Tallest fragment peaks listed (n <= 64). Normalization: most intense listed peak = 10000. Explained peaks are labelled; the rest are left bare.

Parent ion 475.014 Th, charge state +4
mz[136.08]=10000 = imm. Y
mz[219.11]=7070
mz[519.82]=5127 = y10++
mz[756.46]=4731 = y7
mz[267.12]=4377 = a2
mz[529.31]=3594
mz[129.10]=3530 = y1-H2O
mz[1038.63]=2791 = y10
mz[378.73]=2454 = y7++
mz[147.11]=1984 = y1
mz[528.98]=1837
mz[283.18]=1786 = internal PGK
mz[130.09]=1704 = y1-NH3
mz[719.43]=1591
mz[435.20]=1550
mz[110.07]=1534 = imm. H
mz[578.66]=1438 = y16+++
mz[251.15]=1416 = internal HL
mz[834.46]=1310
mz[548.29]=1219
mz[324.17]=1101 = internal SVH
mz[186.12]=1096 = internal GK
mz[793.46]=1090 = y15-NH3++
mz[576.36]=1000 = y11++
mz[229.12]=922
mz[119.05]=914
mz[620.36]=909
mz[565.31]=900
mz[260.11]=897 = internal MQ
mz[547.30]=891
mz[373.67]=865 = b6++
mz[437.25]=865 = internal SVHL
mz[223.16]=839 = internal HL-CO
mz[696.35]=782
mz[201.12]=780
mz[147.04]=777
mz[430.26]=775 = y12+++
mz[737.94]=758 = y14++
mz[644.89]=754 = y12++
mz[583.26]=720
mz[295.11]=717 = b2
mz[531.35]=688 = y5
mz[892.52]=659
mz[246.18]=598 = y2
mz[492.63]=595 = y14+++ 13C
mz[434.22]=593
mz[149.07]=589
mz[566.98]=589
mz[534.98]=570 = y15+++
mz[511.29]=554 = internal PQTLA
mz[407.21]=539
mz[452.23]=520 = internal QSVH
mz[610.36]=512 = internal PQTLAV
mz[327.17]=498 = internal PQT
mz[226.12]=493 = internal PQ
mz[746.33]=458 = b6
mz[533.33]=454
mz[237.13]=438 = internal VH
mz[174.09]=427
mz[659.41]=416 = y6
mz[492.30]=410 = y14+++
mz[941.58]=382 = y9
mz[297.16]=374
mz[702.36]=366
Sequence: YMQSVHLPGKPQTLAVK
Posterior probability: 99%
Molecular formula: C86H141N23O23S
Monoisotopic mass: 1896.0291 Da
Explained intensity: 67%
Protein: Polyhomeotic-like protein 1 (PHC1, P78364)
Residues: 624-640
Precursor neutral mass: 1896.027 Da
Residues the ladder does not order: S4-V5, G9-K10, T13-A15

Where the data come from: The sample derives from Homo sapiens. For these spectra the fragmentation method was HCD.